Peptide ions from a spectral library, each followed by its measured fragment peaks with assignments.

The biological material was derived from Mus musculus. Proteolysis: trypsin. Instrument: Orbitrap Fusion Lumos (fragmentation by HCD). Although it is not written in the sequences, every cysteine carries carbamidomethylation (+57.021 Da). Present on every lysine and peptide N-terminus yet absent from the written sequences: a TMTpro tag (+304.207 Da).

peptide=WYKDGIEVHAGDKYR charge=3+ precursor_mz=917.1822
```
101.614 <5>;
103.721 <6>;
108.994 <5>;
110.071 <5> [H immonium];
111.864 <6>;
113.478 <6>;
116.435 <6>;
125.805 <5>;
175.119 <12> [y1];
178.053 <7>;
178.257 <100>;
178.267 <44>;
183.519 <7>;
199.149 <8>;
201.781 <8>;
210.025 <14>;
229.918 <8>;
230.170 <16>;
232.177 <10>;
318.147 <10>;
318.781 <8>;
322.891 <8>;
377.194 <11>;
434.255 <9> [y4-H2O++];
491.294 <15> [b1];
504.277 <9>;
593.268 <18>;
601.347 <14> [b4++];
654.356 <11> [b2];
691.760 <10>;
750.929 <12>;
759.290 <8>;
770.484 <20> [y3];
774.924 <23> [y11++];
800.457 <14> [b8++];
858.420 <9>;
907.942 <11>;
908.447 <14>;
1041.547 <14>;
1047.566 <14>;
1150.625 <12> [y7];
1201.686 <29> [b4];
1249.693 <17> [y8];
1293.499 <10>;
1295.206 <15>;
1295.700 <37>;
1297.202 <13>;
1298.204 <29>;
1548.844 <41> [y11];
1676.779 <11>;
1677.767 <15>;
1678.766 <21>;
1983.746 <10>
```
Probability: 0.99

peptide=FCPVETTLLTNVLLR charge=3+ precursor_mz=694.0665
```
102.055 <13> [E immonium];
110.071 <16>;
120.081 <33> [F immonium];
136.076 <15>;
149.143 <10>;
149.154 <10>;
169.134 <33>;
175.119 <31> [y1];
178.263 <11>;
230.170 <13>;
240.098 <9>;
305.214 <17> [intact tag];
306.661 <18>;
326.171 <11> [int(PVE)];
355.186 <12>;
390.724 <25>;
404.283 <10>;
404.721 <13>;
418.298 <12>;
451.320 <34>;
452.283 <27> [b1];
466.241 <19>;
469.309 <9>;
521.304 <10>;
522.356 <14>;
538.352 <10>;
584.319 <9> [a2];
593.339 <15>;
593.841 <17>;
595.285 <18>;
612.314 <100> [b2];
614.399 <12> [y5];
621.852 <10>;
634.857 <21>;
635.358 <25>;
643.864 <32>;
645.425 <13>;
661.384 <15>;
666.412 <11>;
674.417 <11>;
700.378 <14>;
700.879 <17>;
709.381 <17>;
709.886 <18>;
715.447 <44> [y6];
724.327 <20>;
758.512 <12>;
769.421 <12>;
774.475 <10>;
782.917 <21>;
783.419 <25>;
808.435 <28> [b4];
828.532 <51> [y7];
835.361 <10>;
852.385 <17>;
887.555 <9>;
937.479 <17> [b5];
941.616 <24> [y8];
981.426 <15>;
1042.661 <13> [y9];
1048.611 <15>;
1121.564 <9> [b7-H2O];
1143.710 <15> [y10];
1272.750 <15> [y11]
```
Probability: 0.99

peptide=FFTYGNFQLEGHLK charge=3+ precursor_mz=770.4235
```
101.071 <6> [Q immonium];
110.071 <40> [H immonium];
120.081 <49> [F immonium];
136.076 <32> [Y immonium];
165.102 <5>;
167.093 <10> [int(GH-CO)];
178.260 <33>;
184.074 <8>;
195.088 <13> [int(GH)];
223.156 <5> [int(HL-CO)];
230.171 <35>;
232.177 <6>;
251.150 <6> [int(HL)];
276.135 <8> [int(FQ)];
305.215 <34> [intact tag];
323.225 <30>;
324.131 <5> [int(EGH)];
335.135 <5> [int(YGN)];
351.236 <15> [y3++];
362.228 <5>;
379.746 <8> [y4++];
388.289 <13>;
418.299 <6>;
423.231 <9>;
424.289 <10> [a1];
437.215 <6> [int(LEGH)];
450.318 <6>;
451.320 <100> [y1];
452.283 <34> [b1];
500.809 <5> [y6++];
504.779 <23>;
548.374 <6>;
561.320 <11>;
564.405 <82> [y2];
571.357 <5> [a2];
572.301 <6>;
591.303 <22>;
599.352 <29> [b2];
682.390 <14> [b3-H2O];
700.400 <52> [b3];
701.463 <22> [y3];
758.486 <39> [y4];
835.469 <7> [a4];
845.446 <7> [b4-H2O];
859.438 <10>;
863.462 <24> [b4];
869.523 <8> [y5-H2O];
887.531 <26> [y5];
920.485 <30> [b5];
972.453 <6>;
1000.613 <24> [y6];
1006.531 <6> [a6];
1034.527 <58> [b6];
1068.567 <6>;
1076.579 <10>;
1111.643 <6> [y7-NH3];
1153.597 <7> [a7];
1181.598 <22> [b7];
1198.616 <5>;
1309.657 <15> [b8];
1422.739 <6> [b9];
1551.789 <7> [b10];
1608.796 <8> [b11];
1994.995 <5>
```
Probability: 0.99

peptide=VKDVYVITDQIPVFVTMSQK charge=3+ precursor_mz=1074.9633
```
102.643 <3>;
108.600 <3>;
110.044 <4>;
110.071 <4>;
115.652 <4>;
115.931 <3>;
117.217 <4>;
136.076 <7> [Y immonium];
141.349 <4>;
161.880 <5>;
169.134 <9> [int(PV-CO)];
178.254 <13>;
178.263 <100>;
190.391 <5>;
197.128 <12> [int(PV)];
199.318 <6>;
230.171 <18>;
235.081 <5>;
248.234 <5>;
299.856 <6>;
305.214 <8> [intact tag];
323.224 <9>;
344.198 <9> [int(PVF)];
348.257 <7>;
388.286 <7>;
404.283 <9> [b1];
407.062 <5>;
451.322 <28> [y1];
476.311 <22> [b3++];
525.842 <8> [b4++];
593.383 <6>;
607.376 <29> [b5++];
620.683 <6>;
642.916 <8>;
656.910 <41> [b6++];
666.410 <21> [y3];
713.455 <20> [b7++];
713.956 <29> [b7++ M+1];
764.474 <9>;
797.453 <20> [y4];
821.491 <30> [b9++];
830.004 <17>;
830.502 <22>;
871.521 <6>;
885.517 <24> [b10++];
886.020 <32> [b10++ M+1];
898.501 <28> [y5];
942.064 <9> [b11++];
951.614 <10> [b3];
997.566 <11> [y6];
1057.619 <8>;
1144.643 <9> [y7];
1213.738 <8> [b5];
1340.761 <15> [y9];
1341.760 <17> [y9 M+1];
1597.550 <7>;
1758.654 <7>
```
Probability: 0.99